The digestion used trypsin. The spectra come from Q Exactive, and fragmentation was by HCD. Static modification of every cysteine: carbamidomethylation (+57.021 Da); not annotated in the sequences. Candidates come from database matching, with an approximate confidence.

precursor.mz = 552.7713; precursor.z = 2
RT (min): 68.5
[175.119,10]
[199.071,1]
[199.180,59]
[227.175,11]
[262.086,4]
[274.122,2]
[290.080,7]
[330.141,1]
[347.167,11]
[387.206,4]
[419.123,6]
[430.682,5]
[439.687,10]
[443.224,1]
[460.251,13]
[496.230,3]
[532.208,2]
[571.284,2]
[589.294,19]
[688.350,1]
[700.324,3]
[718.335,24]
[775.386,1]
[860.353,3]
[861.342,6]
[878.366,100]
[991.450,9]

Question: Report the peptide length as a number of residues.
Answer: It has 9 residues.

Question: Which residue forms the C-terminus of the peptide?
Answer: Arginine, i.e. R.

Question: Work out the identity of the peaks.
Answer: [(175.119, "y1"), (347.167, "y3"), (460.251, "y4"), (589.294, "y5"), (718.335, "y6"), (878.366, "y7"), (439.687, "y7++"), (991.450, "y8"), (496.230, "y8++"), (227.175, "b2"), (387.206, "b3"), (330.141, "y3-NH3"), (443.224, "y4-NH3"), (571.284, "y5-H2O"), (700.324, "y6-H2O"), (860.353, "y7-H2O"), (861.342, "y7-NH3"), (430.682, "y7-H2O++"), (199.180, "a2"), (262.086, "int CE-CO"), (274.122, "int IC"), (290.080, "int CE"), (419.123, "int CEE"), (532.208, "int ICEE")]

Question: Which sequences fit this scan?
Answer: LICEELGDR (0.99)

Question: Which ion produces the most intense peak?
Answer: The signal at m/z 878.366 corresponds to y7, namely the last 7 residues (CEELGDR), charge 1+.